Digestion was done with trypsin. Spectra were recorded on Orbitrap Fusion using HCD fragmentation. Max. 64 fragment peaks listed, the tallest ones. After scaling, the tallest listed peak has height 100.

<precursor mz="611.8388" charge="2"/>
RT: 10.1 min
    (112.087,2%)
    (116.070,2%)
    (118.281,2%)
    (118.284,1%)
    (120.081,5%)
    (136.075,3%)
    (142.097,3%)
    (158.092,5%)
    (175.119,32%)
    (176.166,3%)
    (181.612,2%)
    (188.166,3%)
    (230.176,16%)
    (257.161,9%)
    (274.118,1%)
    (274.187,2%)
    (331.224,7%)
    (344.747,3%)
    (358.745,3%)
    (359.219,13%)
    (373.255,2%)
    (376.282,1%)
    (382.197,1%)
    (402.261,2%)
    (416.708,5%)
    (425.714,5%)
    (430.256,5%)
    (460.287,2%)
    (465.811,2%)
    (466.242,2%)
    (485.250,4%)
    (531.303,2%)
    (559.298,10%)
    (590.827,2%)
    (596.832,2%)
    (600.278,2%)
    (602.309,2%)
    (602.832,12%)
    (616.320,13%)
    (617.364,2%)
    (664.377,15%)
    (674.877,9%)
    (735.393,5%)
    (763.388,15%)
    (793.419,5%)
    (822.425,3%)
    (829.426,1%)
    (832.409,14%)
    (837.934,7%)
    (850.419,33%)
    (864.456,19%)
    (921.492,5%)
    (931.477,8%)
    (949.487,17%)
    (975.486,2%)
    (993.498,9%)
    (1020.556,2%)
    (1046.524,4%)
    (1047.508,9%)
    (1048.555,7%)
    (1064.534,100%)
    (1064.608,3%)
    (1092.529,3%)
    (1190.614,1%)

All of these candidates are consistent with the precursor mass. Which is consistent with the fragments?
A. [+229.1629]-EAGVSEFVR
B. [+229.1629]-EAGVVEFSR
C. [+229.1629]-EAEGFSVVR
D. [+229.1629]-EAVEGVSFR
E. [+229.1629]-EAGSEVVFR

Candidate C: [+229.1629]-EAEGFSVVR.

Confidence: 99%
Peak identities: imm. R-NH3 (112.087) | imm. F (120.081) | y1-NH3 (158.092) | y1 (175.119) | y2-NH3 (257.161) | y2 (274.187) | a1 (331.224) | b1 (359.219) | y3 (373.255) | a2 (402.261) | b2 (430.256) | y4 (460.287) | a3 (531.303) | b3 (559.298) | precursor-H2O^2 (602.832) | b4 (616.320) | y6 (664.377) | a5 (735.393) | b5 (763.388) | y7 (793.419) | a6 (822.425) | b6-H2O (832.409) | b6 (850.419) | y8 (864.456) | a7 (921.492) | b7-H2O (931.477) | b7 (949.487) | a8 (1020.556) | b8 (1048.555)